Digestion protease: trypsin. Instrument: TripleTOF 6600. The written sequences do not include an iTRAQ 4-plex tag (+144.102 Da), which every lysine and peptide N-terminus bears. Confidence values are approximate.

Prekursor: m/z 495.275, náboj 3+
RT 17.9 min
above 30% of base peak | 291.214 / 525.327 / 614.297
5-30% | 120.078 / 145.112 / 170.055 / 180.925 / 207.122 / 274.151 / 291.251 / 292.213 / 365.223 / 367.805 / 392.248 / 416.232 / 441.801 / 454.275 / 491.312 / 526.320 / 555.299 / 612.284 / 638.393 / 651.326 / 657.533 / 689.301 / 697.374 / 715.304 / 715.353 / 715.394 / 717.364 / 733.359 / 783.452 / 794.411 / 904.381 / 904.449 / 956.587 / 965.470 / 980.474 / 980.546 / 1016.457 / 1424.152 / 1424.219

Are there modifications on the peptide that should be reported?
No, nothing to report.

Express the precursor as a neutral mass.
Multiplying (m/z − 1.00728) by 3 gives a neutral mass of 1482.803 Da.

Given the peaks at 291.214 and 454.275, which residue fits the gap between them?
Taking the difference yields 163.061, in agreement with tyrosine (Y), residue mass 163.063.

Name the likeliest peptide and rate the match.
EAAESTLLAYK [probable, 90%]

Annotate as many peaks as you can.
- intact tag, 145.112
- b1, 274.151
- y1, 291.214
- y1 isotope, 292.213
- b3, 416.232
- y2, 454.275
- y3, 525.327
- b5-H2O, 614.297
- y4, 638.393
- b6-H2O, 715.353
- b6, 733.359

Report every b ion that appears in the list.
b1, b3 and b6.

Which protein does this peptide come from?
14-3-3 protein (COLO4_16184, A0A1R3JIS8), residues 149 to 159.

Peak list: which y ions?
y1, y2, y3 and y4.

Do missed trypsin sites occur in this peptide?
None present.